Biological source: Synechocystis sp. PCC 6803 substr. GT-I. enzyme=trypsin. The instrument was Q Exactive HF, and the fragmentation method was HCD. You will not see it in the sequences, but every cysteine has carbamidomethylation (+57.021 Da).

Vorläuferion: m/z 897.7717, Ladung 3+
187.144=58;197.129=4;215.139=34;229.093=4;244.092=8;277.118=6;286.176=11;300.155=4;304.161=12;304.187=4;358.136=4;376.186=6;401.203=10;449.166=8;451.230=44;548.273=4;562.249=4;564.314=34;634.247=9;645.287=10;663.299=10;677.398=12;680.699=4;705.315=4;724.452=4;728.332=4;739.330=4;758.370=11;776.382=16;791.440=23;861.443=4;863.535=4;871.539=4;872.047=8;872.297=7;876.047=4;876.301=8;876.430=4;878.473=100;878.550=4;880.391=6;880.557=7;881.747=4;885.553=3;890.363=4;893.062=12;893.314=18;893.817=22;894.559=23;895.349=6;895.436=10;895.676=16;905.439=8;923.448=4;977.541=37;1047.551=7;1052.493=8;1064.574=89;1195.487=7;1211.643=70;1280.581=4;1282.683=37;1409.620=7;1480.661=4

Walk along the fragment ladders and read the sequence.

The precursor is at m/z 897.7717, its charge is 3+, and its neutral mass is 2690.293 Da.

y-ion ladder, read starting at the C-terminus, from H2O plus a proton (19.018):
y2 304.161: +285.143 = a gap that may be E + R, or V + W (this step gives no order)
y3 451.230: +147.069 = F
y4 564.314: +113.084 = L/I
y5 677.398: +113.084 = L/I
y6 791.440: +114.042 = N
y7 878.473: +87.033 = S
y8 977.541: +99.068 = V
y9 1064.574: +87.033 = S
y10 1211.643: +147.069 = F
y11 1282.683: +71.040 = A
Between the last y ion and the whole peptide (MH+): 1408.62 = unidentified residues

Starting from a proton (1.007), the b series reads from the N-terminus:
b2 215.139: +214.132 = a gap that may be L/I + T (this step gives no order)
b3 286.176: +71.037 = A
b4 401.203: +115.027 = D
b5 548.273: +147.070 = F
b6 663.299: +115.026 = D
b7 776.382: +113.083 = L/I
b8 923.448: +147.066 = F
b9 1052.493: +129.045 = E
b11 1280.581: +228.088 = a gap that may be M + P, or N + N (this step gives no order)
b12 1409.620: +129.039 = E
b13 1480.661: +71.041 = A

Combined: <214.132>ADFDLFE<228.088>EAFSVSNLLF<285.143>. These steps give only the mass of each gap. L stands for leucine or isoleucine, which have the same mass.

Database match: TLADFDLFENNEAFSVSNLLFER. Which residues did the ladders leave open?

214.132 Da is TL, whose residues add up to 214.132.
228.088 Da is NN, whose residues add up to 228.086.
285.143 Da is ER, whose residues add up to 285.144.
Peptide mass: 2690.286 Da (calculated).

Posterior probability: 99%
Assigned peaks: 187.14 -> a2, 197.13 -> b2-H2O, 215.14 -> b2, 229.09 -> int(NN), 244.09 -> int(EN), 277.12 -> int(FE), 286.18 -> b3, 300.16 -> int(LAD), 304.16 -> y2, 358.14 -> int(ENN), 376.19 -> int(FDL), 401.20 -> b4, 449.17 -> int(ADFD), 451.23 -> y3, 548.27 -> b5, 564.31 -> y4, 645.29 -> b6-H2O, 663.30 -> b6, 677.40 -> y5, 758.37 -> b7-H2O, 776.38 -> b7, 791.44 -> y6, 861.44 -> y7-NH3, 878.47 -> y7, 905.44 -> b8-H2O, 923.45 -> b8, 977.54 -> y8, 1047.55 -> y9-NH3, 1052.49 -> b9, 1064.57 -> y9, 1211.64 -> y10, 1280.58 -> b11, 1282.68 -> y11, 1409.62 -> b12, 1480.66 -> b13